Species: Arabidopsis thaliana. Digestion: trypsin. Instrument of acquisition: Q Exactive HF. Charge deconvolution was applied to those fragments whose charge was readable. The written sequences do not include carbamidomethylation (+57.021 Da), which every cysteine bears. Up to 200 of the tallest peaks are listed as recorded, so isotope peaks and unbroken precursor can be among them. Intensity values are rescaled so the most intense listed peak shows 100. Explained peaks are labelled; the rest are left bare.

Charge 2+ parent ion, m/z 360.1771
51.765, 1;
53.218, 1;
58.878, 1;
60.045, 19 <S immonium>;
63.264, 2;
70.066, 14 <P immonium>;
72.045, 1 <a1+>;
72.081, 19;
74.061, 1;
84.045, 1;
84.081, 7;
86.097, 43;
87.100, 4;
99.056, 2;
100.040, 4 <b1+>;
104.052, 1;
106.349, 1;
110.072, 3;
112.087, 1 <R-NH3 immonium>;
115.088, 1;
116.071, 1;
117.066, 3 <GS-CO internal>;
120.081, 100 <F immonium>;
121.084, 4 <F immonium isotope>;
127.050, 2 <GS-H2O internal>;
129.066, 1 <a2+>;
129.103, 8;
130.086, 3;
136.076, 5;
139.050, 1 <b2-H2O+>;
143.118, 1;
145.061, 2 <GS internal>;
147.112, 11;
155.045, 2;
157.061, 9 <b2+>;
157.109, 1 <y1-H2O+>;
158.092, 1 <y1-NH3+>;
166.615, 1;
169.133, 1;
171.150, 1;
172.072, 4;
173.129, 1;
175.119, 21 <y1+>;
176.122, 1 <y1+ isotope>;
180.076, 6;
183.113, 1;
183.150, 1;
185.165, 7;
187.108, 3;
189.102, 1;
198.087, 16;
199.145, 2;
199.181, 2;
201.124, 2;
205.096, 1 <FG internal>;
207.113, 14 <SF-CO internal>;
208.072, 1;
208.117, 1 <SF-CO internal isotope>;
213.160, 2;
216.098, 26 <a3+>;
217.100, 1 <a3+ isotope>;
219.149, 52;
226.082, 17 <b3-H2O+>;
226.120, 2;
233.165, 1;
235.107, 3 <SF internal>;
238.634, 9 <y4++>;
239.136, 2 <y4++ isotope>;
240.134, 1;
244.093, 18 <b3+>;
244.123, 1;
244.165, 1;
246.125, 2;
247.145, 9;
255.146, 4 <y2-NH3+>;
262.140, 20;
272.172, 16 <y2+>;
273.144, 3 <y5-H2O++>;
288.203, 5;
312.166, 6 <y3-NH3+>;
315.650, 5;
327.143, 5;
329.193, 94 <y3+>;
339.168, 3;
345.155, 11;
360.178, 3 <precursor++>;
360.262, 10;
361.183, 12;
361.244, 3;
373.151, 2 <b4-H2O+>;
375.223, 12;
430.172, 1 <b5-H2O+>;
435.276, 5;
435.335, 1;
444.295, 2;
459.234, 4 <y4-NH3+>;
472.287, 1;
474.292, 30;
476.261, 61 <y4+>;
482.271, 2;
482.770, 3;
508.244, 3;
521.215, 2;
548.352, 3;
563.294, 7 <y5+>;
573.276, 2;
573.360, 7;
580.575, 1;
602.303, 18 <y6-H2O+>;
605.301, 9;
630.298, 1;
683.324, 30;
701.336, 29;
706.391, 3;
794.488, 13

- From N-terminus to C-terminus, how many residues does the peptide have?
  Residues: 7.

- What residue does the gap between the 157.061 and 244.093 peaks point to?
  Delta = 87.032; match: serine (S) (residue mass 87.032).

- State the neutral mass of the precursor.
  Multiplying (m/z − 1.00728) by 2 gives a neutral mass of 718.340 Da.

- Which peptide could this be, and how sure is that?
  1. [Formyl]-AGSFGPR: probable